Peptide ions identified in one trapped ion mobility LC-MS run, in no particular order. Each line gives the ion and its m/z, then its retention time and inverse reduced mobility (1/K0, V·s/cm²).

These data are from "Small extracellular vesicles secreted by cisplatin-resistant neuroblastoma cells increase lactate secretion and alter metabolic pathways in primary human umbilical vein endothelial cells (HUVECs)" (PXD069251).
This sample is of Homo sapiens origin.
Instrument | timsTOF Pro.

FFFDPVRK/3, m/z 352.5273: 29.3 min, 1/K0 0.701
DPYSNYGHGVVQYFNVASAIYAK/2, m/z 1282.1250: 46.9 min, 1/K0 1.305
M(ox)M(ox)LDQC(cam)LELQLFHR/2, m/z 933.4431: 38.9 min, 1/K0 1.160
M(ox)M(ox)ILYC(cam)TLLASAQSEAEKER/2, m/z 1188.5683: 40.5 min, 1/K0 1.318
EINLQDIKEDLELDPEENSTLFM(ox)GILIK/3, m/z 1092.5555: 57.5 min, 1/K0 1.053
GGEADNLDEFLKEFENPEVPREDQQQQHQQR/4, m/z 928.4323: 42.6 min, 1/K0 1.015
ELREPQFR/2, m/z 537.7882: 16.2 min, 1/K0 0.861
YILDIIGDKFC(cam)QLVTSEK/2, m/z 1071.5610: 53.7 min, 1/K0 1.267
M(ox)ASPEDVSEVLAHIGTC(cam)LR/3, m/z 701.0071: 46.4 min, 1/K0 0.963
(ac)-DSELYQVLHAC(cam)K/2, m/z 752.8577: 34.4 min, 1/K0 1.057
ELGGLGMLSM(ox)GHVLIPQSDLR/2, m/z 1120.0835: 43.8 min, 1/K0 1.317
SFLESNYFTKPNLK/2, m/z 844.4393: 33.5 min, 1/K0 1.120
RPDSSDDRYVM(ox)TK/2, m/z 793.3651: 9.5 min, 1/K0 1.022
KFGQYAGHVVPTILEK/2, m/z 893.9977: 27.7 min, 1/K0 1.105
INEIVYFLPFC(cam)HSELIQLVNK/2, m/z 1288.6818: 56.1 min, 1/K0 1.354
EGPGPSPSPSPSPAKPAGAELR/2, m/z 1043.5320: 17.9 min, 1/K0 1.141
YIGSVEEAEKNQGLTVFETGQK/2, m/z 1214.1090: 32.6 min, 1/K0 1.271
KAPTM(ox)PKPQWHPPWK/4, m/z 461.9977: 18.8 min, 1/K0 0.786
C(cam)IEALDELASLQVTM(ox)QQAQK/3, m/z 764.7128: 44.7 min, 1/K0 1.026
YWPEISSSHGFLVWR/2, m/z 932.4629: 45.6 min, 1/K0 1.135
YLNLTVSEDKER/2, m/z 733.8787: 21.0 min, 1/K0 1.005
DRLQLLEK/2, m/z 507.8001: 20.4 min, 1/K0 0.844
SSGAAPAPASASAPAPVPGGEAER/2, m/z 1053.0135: 20.8 min, 1/K0 1.144
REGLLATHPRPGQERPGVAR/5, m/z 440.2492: 11.4 min, 1/K0 0.808
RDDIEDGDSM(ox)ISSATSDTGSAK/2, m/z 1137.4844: 18.1 min, 1/K0 1.165
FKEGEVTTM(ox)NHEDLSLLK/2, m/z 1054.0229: 25.0 min, 1/K0 1.190
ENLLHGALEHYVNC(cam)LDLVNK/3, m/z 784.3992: 44.8 min, 1/K0 0.930
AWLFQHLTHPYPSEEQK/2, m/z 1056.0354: 31.9 min, 1/K0 1.179
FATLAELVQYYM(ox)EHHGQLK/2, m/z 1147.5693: 45.7 min, 1/K0 1.343
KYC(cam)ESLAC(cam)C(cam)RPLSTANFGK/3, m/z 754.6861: 23.3 min, 1/K0 0.919
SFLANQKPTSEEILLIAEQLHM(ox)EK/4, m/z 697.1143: 43.6 min, 1/K0 0.967
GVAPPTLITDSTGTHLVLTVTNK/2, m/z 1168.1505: 41.6 min, 1/K0 1.315
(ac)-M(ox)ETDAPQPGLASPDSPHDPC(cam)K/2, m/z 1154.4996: 22.7 min, 1/K0 1.194
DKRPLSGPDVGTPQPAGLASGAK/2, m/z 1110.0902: 22.4 min, 1/K0 1.192
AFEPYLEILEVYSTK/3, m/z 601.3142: 56.1 min, 1/K0 0.855
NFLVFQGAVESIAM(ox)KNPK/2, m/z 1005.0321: 41.6 min, 1/K0 1.215
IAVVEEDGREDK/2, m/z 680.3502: 12.6 min, 1/K0 0.970
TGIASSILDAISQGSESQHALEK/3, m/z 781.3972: 45.1 min, 1/K0 1.016
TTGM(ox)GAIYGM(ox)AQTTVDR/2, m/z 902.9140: 20.8 min, 1/K0 1.087
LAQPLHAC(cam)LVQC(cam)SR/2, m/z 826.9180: 22.2 min, 1/K0 1.056
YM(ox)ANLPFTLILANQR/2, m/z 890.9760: 50.6 min, 1/K0 1.100
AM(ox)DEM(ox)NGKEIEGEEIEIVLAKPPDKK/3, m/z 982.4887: 29.4 min, 1/K0 1.138
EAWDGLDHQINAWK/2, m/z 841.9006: 35.2 min, 1/K0 1.057
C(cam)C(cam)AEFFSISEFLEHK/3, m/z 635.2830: 48.3 min, 1/K0 0.899
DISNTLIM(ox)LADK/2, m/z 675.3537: 44.1 min, 1/K0 0.946
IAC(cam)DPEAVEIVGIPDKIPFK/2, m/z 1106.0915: 44.9 min, 1/K0 1.284
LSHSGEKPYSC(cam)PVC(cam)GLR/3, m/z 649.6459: 15.4 min, 1/K0 0.847